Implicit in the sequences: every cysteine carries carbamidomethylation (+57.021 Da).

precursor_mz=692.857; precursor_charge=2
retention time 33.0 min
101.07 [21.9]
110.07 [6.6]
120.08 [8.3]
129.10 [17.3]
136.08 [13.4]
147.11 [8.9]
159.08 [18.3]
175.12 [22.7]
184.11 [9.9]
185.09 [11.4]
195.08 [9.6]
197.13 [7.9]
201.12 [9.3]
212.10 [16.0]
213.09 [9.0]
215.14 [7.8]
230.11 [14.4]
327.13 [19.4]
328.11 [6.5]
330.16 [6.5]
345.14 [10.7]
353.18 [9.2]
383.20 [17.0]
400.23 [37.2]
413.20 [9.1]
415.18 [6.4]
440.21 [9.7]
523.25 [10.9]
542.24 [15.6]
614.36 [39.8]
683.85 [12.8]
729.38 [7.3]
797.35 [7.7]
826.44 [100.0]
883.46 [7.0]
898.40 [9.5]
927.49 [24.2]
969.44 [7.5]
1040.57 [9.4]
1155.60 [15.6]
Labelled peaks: {"101.07": "a1", "175.12": "y1", "197.13": "internal-LT-H2O", "212.10": "b2-H2O", "213.09": "b2-NH3", "215.14": "internal-LT", "230.11": "b2", "327.13": "b3-H2O", "328.11": "b3-NH3", "330.16": "internal-TDL", "345.14": "b3", "383.20": "y3-NH3", "400.23": "y3", "415.18": "internal-TPDT", "440.21": "b4-H2O", "542.24": "b5-NH3", "614.36": "y5", "683.85": "parent-H2O++", "729.38": "y6", "826.44": "y7", "927.49": "y8", "1040.57": "y9", "1155.60": "y10"}
Call: QTDLTPDTIPQR - 0.99
Modified residues: none; Bond coverage: 8 of 11; Species: Phaeodactylum tricornutum; Order not fixed by the main ion series: Q1-T2, T8-I9, P10-Q11

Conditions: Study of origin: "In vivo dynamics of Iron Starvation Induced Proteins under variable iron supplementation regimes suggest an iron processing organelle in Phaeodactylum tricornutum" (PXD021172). The origin of the sample is Phaeodactylum tricornutum. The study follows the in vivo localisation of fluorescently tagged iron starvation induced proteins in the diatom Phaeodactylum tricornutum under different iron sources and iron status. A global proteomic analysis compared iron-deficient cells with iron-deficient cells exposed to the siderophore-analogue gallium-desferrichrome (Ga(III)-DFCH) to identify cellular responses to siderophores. Experimental condition: material: cells. Proteins were cut into peptides with trypsin. Spectrometer: Q Exactive Plus.